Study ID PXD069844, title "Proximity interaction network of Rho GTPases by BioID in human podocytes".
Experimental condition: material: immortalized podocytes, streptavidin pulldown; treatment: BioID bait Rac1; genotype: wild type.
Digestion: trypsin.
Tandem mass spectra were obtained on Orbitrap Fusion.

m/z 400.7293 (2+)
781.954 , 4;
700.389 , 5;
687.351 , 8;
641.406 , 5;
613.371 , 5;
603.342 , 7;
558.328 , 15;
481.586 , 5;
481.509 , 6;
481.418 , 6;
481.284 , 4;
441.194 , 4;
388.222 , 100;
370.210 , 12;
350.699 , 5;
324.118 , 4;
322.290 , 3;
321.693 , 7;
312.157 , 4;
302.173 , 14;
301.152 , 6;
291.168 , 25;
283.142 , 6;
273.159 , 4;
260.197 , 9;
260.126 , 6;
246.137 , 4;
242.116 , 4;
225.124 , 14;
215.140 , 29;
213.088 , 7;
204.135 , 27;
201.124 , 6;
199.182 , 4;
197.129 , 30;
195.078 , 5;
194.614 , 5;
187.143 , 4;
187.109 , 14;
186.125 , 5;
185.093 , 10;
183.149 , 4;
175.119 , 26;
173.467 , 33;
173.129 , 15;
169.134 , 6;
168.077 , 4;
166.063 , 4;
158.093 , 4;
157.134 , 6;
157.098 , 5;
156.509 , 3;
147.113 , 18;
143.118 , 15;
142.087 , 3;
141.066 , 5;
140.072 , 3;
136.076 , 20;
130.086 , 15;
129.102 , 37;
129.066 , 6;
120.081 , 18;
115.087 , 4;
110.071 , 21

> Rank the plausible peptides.
ELGLPSGK - 0.98

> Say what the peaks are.
y1-18 (129.102); y1-17 (130.086); y1 (147.113); y2-18 (186.125); y2-17 (187.109); y4(2+) (194.614); y2 (204.135); a2 (215.140); b2-18 (225.124); int PSG (242.116); y3-18 (273.159); y3 (291.168); y4-18 (370.210); y4 (388.222); y6 (558.328)

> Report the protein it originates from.
1-phosphatidylinositol 4,5-bisphosphate phosphodiesterase beta-4 (PLCB4, Q15147), residues 188 to 195.

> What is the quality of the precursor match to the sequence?
The m/z should be 400.7293 in theory, so the error is +0.1 ppm.

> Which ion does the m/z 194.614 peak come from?
Peak at m/z 194.614, assigned y4(2+): the last 4 residues (PSGK), charge 2+.